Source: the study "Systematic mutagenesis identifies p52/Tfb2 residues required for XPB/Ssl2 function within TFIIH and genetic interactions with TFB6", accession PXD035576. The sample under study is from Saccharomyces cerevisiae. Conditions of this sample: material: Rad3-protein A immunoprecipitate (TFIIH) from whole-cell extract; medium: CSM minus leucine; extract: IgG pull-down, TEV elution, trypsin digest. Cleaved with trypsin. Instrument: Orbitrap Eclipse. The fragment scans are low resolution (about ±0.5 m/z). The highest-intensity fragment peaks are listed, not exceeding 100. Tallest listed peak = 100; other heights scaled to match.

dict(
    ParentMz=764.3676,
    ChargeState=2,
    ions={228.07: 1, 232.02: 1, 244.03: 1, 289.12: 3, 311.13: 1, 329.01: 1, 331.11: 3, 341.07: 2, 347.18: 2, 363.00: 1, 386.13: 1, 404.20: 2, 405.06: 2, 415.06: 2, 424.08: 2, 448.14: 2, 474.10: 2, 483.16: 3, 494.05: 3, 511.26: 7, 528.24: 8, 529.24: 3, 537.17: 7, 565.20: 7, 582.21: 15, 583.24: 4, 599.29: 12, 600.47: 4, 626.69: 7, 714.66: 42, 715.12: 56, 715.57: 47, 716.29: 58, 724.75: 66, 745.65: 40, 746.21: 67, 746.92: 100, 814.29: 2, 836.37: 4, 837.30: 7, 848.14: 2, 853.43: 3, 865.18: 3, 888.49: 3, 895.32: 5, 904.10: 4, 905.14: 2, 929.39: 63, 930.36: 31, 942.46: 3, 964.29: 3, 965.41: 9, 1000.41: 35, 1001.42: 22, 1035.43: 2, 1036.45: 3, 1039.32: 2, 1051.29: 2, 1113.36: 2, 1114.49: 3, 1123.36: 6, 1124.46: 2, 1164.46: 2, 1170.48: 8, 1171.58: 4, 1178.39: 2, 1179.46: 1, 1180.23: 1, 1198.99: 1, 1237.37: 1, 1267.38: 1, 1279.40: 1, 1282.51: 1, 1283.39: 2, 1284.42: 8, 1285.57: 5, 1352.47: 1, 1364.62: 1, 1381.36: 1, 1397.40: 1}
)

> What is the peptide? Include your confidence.
  NENGLAPVEAEAGEK [confident, 99%]

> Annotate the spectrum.
* 929.39 = y9
* 1000.41 = y10
* 1113.36 = y11
* 1170.48 = y12
* 415.06 = b4
* 528.24 = b5
* 599.29 = b6
* 716.29 = y7-NH3
* 814.29 = y8-H2O
* 341.07 = b3-NH3
* 511.26 = b5-NH3
* 582.21 = b6-NH3
* 529.24 = b5 isotope
* 583.24 = b6-NH3 isotope
* 600.47 = b6 isotope
* 930.36 = y9 isotope
* 1001.42 = y10 isotope
* 1171.58 = y12 isotope

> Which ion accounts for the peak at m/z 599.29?
Ion b6 is the peak at m/z 599.29: the first 6 residues (NENGLA), charge 1+.

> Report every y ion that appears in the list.
y9, y10, y11 and y12.

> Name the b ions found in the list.
b4, b5 and b6.

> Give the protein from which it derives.
Protein KRI1 (KRI1, P42846), residues 546 to 560.